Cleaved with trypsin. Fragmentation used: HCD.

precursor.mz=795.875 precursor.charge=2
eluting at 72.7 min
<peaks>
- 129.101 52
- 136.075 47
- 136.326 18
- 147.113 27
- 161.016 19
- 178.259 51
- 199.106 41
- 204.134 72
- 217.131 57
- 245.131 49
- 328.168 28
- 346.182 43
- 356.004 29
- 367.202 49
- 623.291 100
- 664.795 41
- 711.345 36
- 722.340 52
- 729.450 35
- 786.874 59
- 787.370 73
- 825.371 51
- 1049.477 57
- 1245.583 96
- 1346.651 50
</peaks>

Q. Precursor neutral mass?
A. It is 1589.735 Da, since (m/z − 1.00728) × 2 gives that value.

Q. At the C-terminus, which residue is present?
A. Lysine (K).

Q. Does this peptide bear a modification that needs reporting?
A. Yes: deamidation on N8.

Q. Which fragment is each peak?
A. 147.11 y1 | 204.13 y2 | 367.20 y3 | 825.37 y7 | 1049.48 y9 | 1245.58 y11 | 623.29 y11^2 | 1346.65 y12 | 722.34 y13^2 | 245.13 b2 | 346.18 b3 | 328.17 b3-H2O | 217.13 a2 | 786.87 precursor-H2O^2 | 787.37 precursor-NH3^2 | 136.08 Imm-Y

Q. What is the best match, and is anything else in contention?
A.
1. FPTPVSHN(+0.98)DDLYGK (confidence 0.90)

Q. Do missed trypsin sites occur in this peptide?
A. No missed sites.